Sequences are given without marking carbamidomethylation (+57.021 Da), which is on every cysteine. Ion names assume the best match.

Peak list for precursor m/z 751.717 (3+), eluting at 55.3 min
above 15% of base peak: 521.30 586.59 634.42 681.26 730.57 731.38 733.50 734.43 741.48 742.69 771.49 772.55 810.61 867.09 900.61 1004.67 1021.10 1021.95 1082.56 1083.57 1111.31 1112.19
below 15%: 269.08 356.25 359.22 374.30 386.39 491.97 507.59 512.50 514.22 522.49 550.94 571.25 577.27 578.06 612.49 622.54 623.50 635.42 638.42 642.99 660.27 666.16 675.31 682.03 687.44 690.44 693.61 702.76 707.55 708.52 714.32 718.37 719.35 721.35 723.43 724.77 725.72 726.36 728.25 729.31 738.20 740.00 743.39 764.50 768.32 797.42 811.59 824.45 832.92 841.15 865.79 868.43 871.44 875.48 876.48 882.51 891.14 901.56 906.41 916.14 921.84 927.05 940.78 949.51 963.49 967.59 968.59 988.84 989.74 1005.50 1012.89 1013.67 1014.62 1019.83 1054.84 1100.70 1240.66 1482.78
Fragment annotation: y10(2+) at 586.59 | y6 at 771.49 | y18(3+) at 681.26 | y18(2+) at 1021.10 | b10 at 1082.56 | y7 at 900.61 | y4 at 521.30 | y5 at 634.42 | b18(2+) at 1004.67 | b16(2+) at 867.09 | y6 iso1 at 772.55 | b15(2+) at 810.61 | b8 at 868.43 | b17(2+) at 940.78 | y7 iso1 at 901.56 | b11(2+) at 577.27 | y9 at 1100.70 | y6(2+) at 386.39 | y19(3+) at 714.32 | y8 at 1013.67 | y14(2+) at 764.50 | y9(2+) at 550.94 | y5 iso1 at 635.42 | y7-H2O at 882.51 | b7 at 797.42 | y17(3+) at 642.99 | b9 at 967.59 | y12(2+) at 693.61 | b6 at 726.36 | y15(2+) at 832.92 | y17(2+) at 963.49 | b9-H2O at 949.51 | y4 iso1 at 522.49 | b5-H2O at 571.25 | b12 at 1240.66 | y3-H2O at 356.25 | b14 at 1482.78 | y8 iso1 at 1014.62 | b9 iso1 at 968.59 | y3 at 374.30
Likeliest peptide: IVDM(ox)NHAAVDASLEHLFQVK
Certainty: almost certain
Modifications: oxidation on M4 | Elemental formula: C99H157N27O31S | Calculated mass: 2252.1260 Da | Intensity explained: 47% | Bonds covered: 17 of 19 | Measured neutral mass: 2252.129 Da | Residues the ladder does not order: M4-N5, V19-K20

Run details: The sample was prepared from Cutibacterium granulosum DSM 20700. Digest: trypsin. For these measurements the instrument was Orbitrap Fusion Lumos and fragmentation was done by CID. Fragment masses are of low resolution, good to about 0.5 m/z.